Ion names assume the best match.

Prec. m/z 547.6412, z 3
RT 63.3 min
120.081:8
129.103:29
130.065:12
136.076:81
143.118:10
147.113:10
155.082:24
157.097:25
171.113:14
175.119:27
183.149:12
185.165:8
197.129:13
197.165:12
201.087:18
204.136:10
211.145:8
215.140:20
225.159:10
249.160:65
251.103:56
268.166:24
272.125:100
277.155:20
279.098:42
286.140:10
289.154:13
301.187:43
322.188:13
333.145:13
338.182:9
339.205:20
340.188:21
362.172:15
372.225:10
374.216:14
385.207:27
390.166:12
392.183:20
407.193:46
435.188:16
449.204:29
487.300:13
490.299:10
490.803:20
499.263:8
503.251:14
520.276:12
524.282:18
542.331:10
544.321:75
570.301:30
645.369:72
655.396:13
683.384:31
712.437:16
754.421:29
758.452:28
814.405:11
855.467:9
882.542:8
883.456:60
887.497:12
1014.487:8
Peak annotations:
175.12 → y1 +R
374.22 → y3 +QA
487.30 → y4 +L
544.32 → y5 +G
645.37 → y6 +T
758.45 → y7 +L
887.50 → y8 +E
570.30 → b6
683.38 → b7 +L
754.42 → b8 +A
883.46 → b9 +E
855.47 → a9
Putative peptide: IRDGAGLAELTGLQAR (99%)
Modified residues: none | Error: +0.7 ppm | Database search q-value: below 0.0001 | Protein match: Fmu (Sun) domain protein (Pden_2720, A1B5L0) | Residues: 430-445 | Measured neutral mass: 1639.902 Da | Stretches of unproven order: I1-G6, Q14-A15
Likely interfering peptide: LPGIAVAVAPGK, charge 2, m/z 546.84; its peaks: y1 147.11, y2 204.14, b2 211.15, b3 268.17, y3 301.19, y4 372.23, y6 542.33, y8 712.44, y10 882.54

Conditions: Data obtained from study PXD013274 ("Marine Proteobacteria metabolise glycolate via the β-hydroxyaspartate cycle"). Taxon: Paracoccus denitrificans PD1222. Recorded for this sample: strain: PD1222; material: cells; time: mid-exponential phase; extract: SDS lysate, tryptic peptides (SP3). The proteins were cleaved with trypsin. Measurements were performed with Q Exactive as the instrument.